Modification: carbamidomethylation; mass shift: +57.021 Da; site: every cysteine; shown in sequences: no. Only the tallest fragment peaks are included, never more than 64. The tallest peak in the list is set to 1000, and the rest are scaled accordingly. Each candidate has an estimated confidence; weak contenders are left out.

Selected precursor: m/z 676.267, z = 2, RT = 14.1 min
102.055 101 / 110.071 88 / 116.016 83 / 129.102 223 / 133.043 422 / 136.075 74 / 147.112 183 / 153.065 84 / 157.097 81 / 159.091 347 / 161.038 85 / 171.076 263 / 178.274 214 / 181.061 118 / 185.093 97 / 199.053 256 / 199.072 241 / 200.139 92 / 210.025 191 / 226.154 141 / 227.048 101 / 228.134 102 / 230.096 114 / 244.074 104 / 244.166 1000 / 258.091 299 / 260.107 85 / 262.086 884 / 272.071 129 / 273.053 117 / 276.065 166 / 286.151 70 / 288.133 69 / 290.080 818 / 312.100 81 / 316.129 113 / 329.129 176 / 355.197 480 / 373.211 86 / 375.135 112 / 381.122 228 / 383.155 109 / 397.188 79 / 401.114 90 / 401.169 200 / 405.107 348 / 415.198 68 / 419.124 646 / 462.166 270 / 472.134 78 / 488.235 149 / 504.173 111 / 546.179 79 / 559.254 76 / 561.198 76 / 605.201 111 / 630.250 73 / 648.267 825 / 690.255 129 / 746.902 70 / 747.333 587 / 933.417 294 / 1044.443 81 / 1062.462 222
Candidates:
  CEEWVCDEPK	confident
Mods: only the fixed ones | Chemical formula: C56H82N14O21S2 | Theoretical neutral mass: 1350.5220 Da | Bond coverage: 8 of 9 | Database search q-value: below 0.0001 | Source protein: CCN family member 2 (CCN2, P29279) | Location: 161-170 | Peptide ends: one end was not made by the enzyme | Order not shown by the fragments: C1-E2
Interpreted peaks:
102.055 101 <imm E> / 110.071 88 <?> / 116.016 83 <?> / 129.102 223 <y1-H2O+> / 133.043 422 <a1+> / 136.075 74 <?> / 147.112 183 <y1+> / 153.065 84 <?> / 157.097 81 <?> / 159.091 347 <imm W> / 161.038 85 <?> / 171.076 263 <?> / 178.274 214 <?> / 181.061 118 <?> / 185.093 97 <?> / 199.053 256 <?> / 199.072 241 <?> / 200.139 92 <?> / 210.025 191 <?> / 226.154 141 <y2-H2O+> / 227.048 101 <?> / 228.134 102 <?> / 230.096 114 <?> / 244.074 104 <?> / 244.166 1000 <y2+> / 258.091 299 <?> / 260.107 85 <int VC> / 262.086 884 <a2+> / 272.071 129 <b2-H2O+> / 273.053 117 <?> / 276.065 166 <int CD> / 286.151 70 <?> / 288.133 69 <int EW-CO> / 290.080 818 <b2+> / 312.100 81 <?> / 316.129 113 <int EW> / 329.129 176 <?> / 355.197 480 <y3-H2O+> / 373.211 86 <y3+> / 375.135 112 <int VCD> / 381.122 228 <?> / 383.155 109 <?> / 397.188 79 <int EWV-H2O> / 401.114 90 <b3-H2O+> / 401.169 200 <?> / 405.107 348 <int CDE> / 415.198 68 <int EWV> / 419.124 646 <b3+> / 462.166 270 <?> / 472.134 78 <?> / 488.235 149 <y4+> / 504.173 111 <int VCDE> / 546.179 79 <?> / 559.254 76 <?> / 561.198 76 <?> / 605.201 111 <b4+> / 630.250 73 <y5-H2O+> / 648.267 825 <y5+> / 690.255 129 <?> / 746.902 70 <?> / 747.333 587 <y6+> / 933.417 294 <y7+> / 1044.443 81 <y8-H2O+> / 1062.462 222 <y8+>

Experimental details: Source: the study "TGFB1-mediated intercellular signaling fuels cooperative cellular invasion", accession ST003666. Origin (species): Homo sapiens. The sample: material: conditioned medium; strain: follower subpopulation. Digestion: trypsin. How were the spectra acquired? On Thermo Orbitrap Fusion Lumos Tribrid, using HCD.